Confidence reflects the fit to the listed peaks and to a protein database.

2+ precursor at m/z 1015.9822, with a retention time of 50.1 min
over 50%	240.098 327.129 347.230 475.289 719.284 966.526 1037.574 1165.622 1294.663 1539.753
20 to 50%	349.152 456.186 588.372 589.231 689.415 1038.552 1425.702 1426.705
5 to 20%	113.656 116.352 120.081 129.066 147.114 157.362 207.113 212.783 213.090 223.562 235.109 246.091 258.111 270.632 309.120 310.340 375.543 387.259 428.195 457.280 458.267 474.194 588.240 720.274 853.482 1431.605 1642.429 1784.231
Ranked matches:
  Q[+0.9840]QSFNMEQANYTIQSLK, likely
  QQ[+0.9840]SFNMEQANYTIQSLK, long shot
The site of the modification is ambiguous.
Protein: Charged multivesicular body protein 5 (CHMP5, Q9NZZ3)
Residues: 84-100
Fragment annotation under the best match:
m/z 147.114: y1
m/z 347.230: y3
m/z 475.289: y4
m/z 588.372: y5
m/z 689.415: y6
m/z 966.526: y8
m/z 1037.574: y9
m/z 1165.622: y10
m/z 1294.663: y11
m/z 1425.702: y12
m/z 1539.753: y13
m/z 258.111: b2
m/z 457.280: y4-H2O
m/z 458.267: y4-NH3
m/z 240.098: b2-H2O
m/z 327.129: b3-H2O
m/z 474.194: b4-H2O
m/z 588.240: b5-H2O
m/z 589.231: b5-NH3
m/z 719.284: b6-H2O
m/z 720.274: b6-NH3
m/z 207.113: int. SF-CO
m/z 235.109: int. SF
m/z 246.091: int. NM
m/z 349.152: int. SFN
m/z 120.081: Imm-F

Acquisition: Taxonomy: Homo sapiens. How were the ions fragmented? By HCD.